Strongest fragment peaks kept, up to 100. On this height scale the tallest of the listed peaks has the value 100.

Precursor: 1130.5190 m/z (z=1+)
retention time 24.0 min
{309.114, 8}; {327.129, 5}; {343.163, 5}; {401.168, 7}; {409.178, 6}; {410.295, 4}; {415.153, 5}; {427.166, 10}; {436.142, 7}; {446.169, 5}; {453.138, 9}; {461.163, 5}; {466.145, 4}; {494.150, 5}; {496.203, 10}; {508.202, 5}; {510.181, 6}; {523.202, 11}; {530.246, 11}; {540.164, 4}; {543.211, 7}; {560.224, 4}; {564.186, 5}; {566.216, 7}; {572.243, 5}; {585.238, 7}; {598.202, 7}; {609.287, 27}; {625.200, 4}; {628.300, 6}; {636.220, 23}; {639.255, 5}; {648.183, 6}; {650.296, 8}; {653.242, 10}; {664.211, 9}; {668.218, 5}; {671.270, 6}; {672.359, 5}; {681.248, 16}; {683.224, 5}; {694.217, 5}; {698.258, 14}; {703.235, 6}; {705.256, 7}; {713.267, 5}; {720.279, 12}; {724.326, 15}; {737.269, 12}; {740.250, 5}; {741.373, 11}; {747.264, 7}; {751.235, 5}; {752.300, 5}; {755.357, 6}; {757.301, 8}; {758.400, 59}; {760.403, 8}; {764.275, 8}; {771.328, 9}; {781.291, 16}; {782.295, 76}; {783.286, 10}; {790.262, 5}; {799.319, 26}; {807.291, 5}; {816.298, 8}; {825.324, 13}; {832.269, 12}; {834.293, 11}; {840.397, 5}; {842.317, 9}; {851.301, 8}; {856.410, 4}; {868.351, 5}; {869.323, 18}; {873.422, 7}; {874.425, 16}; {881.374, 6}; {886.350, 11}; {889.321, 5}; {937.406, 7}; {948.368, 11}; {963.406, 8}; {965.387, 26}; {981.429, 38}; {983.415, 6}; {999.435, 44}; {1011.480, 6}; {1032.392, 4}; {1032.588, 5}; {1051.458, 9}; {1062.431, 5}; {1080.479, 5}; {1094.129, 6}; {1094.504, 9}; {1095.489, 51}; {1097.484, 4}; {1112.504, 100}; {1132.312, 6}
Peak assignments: y7 = 758.400, y8 = 873.422, b7 = 799.319, b8 = 886.350, b9 = 999.435, y7-17 = 741.373, y8-17 = 856.410, b5-18 = 566.216, b6-17 = 681.248, b7-17 = 782.295, b8-17 = 869.323, b9-18 = 981.429, a7 = 771.328, p-18 = 1112.504, internal DPN = 327.129, b7-17 iso1 = 783.286
Sequence: QEDPNNTSLL - 99%
Modifications: none
Chemical formula: C46H75N13O20
Theoretical neutral mass: 1129.5251 Da
Mass error: -11.9 ppm
Explained intensity: 39%
Backbone bonds with an ion: 5 of 9
Stretches of unproven order: Q1-E2, P4-T7

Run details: Source species: Homo sapiens. Sample conditions: material: pleural effusion cells; clinical group: epithelioid malignant pleural mesothelioma; extract: HLA class I peptides (W6/32 immunoprecipitation). The analysis was done without digesting the sample with a protease. Measurements were performed with Bruker Daltonics timsTOF series as the instrument.